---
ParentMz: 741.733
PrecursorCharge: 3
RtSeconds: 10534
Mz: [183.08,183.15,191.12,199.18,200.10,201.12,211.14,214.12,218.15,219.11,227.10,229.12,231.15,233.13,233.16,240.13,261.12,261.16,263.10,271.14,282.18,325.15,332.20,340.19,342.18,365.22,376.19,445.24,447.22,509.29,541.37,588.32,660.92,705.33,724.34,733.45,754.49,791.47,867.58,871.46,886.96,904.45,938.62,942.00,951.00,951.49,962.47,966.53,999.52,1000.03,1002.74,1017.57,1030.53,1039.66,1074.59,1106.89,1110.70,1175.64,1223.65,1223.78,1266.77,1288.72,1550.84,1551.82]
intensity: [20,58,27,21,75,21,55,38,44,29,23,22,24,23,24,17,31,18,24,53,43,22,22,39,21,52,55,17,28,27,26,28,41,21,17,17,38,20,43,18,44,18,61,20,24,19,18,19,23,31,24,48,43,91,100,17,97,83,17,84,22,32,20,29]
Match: AAAQAFIDFLTGPEGQKIFAK
Probability correct: 99%
Modifications: none
Molecular formula: C104H159N25O29
Calculated monoisotopic mass: 2222.1736 Da
Protein match: ABC transporter, periplasmic substrate-binding protein (CT0670, Q8KEL8)
Residues: 232-252
Taxon: Chlorobaculum tepidum
Residues whose order the peaks leave open: A5-F9, P13-E14, G15-I18, A20-K21
Identified fragments:
y2-NH3+ 201.12
b3+ 214.12
y2+ 218.15
internal AAQ 271.14
b4-NH3+ 325.15
internal AFI 332.20
b4+ 342.18
y3+ 365.22
internal FID 376.19
internal AFID 447.22
y9++ 509.29
y11++ 588.32
y7+ 791.47
y9+ 1017.57
b10-H2O+ 1030.53
y10+ 1074.59
y11+ 1175.64
y12+ 1288.72

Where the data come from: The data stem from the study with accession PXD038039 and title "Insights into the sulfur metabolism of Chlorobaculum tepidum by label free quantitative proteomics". Sample species: Chlorobaculum tepidum TLS. The sample: material: whole cell lysate; time: 40 hours post incubation. Protease used: trypsin. Fragmentation | HCD.